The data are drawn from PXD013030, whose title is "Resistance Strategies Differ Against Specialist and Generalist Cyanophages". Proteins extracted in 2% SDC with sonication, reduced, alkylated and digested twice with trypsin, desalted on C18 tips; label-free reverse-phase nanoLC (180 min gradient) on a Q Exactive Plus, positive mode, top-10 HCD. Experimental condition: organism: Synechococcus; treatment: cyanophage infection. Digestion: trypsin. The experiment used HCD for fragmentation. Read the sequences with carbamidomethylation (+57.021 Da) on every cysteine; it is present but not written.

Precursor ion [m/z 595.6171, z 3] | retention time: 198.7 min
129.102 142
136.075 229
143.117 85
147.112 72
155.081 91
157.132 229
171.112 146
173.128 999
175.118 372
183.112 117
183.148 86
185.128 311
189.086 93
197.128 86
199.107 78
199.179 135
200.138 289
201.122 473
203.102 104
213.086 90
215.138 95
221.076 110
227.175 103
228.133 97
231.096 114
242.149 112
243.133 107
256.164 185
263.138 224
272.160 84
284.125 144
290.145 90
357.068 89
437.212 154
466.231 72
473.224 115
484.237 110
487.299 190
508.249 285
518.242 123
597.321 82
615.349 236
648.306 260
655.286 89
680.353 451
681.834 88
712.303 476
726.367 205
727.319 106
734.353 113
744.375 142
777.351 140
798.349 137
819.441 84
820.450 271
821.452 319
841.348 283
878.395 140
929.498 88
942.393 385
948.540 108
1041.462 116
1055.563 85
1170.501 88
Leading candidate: SLATELEVTEGM(ox)AFDR
Match probability: 99%
Competing matches: -
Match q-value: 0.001 | Measured neutral mass: 1783.829 Da | Stretches of unproven order: S1-L2, T4-L6
Interpreted peaks:
129.102 142 none
136.075 229 none
143.117 85 none
147.112 72 none
155.081 91 none
157.132 229 internal-LA-CO
171.112 146 none
173.128 999 a2
175.118 372 y1
183.112 117 b2-H2O
183.148 86 none
185.128 311 internal-LA
189.086 93 none
197.128 86 none
199.107 78 none
199.179 135 none
200.138 289 none
201.122 473 b2
203.102 104 internal-TE-CO
213.086 90 internal-TE-H2O
215.138 95 internal-EL-CO
221.076 110 none
227.175 103 none
228.133 97 none
231.096 114 internal-TE
242.149 112 none
243.133 107 internal-EL
256.164 185 none
263.138 224 none
272.160 84 b3
284.125 144 none
290.145 90 y2
357.068 89 none
437.212 154 y3
466.231 72 none
473.224 115 internal-TELE
484.237 110 b5-H2O
487.299 190 none
508.249 285 y4
518.242 123 none
597.321 82 b6-H2O
615.349 236 none
648.306 260 y6-CH4SO
655.286 89 y5
680.353 451 none
681.834 88 none
712.303 476 y6
726.367 205 b7-H2O
727.319 106 none
734.353 113 none
744.375 142 b7
777.351 140 y7-CH4SO
798.349 137 none
819.441 84 none
820.450 271 none
821.452 319 none
841.348 283 y7
878.395 140 y8-CH4SO
929.498 88 none
942.393 385 y8
948.540 108 none
1041.462 116 y9
1055.563 85 none
1170.501 88 y10